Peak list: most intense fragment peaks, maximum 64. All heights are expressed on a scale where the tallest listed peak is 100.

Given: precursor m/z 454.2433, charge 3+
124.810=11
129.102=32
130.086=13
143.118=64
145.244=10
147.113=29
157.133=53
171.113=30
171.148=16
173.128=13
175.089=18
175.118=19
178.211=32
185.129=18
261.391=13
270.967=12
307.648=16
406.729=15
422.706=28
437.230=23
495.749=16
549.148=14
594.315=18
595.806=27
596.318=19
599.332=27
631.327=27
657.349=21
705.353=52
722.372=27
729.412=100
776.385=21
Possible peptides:
1. VALSNM(ox)PVKEEK: 90%
Mods: oxidation on M6; Chemical formula: C58H101N15O20S; Theoretical neutral mass: 1359.7068 Da; Precursor mass error: +0.9 ppm; Backbone bonds with an ion: 5 of 11; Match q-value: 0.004; Neutral mass: 1359.708 Da; Residues the ladder does not order: L3-S4, N5-M6, P7-E11
Interpreted peaks:
| m/z | ion |
|---|---|
| 129.102 | y1-H2O |
| 130.086 | y1-NH3 |
| 143.118 | a2 |
| 147.113 | y1 |
| 171.113 | b2 |
| 495.749 | y8²⁺ |
| 595.806 | y10²⁺ |
| 631.327 | y11²⁺ |
| 729.412 | y6 |

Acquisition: Species in the dataset: Spodoptera frugiperda and Trichoplusia ni. Sample conditions: strain: High Five; material: cells; extract: tryptic peptides, high pH reversed-phase prefractionated; method: MaxQuant Andromeda peak list, HCD FTMS. The protease used was trypsin. The peak lists were processed by MaxQuant, which moves fragments of known charge to their 1+ m/z.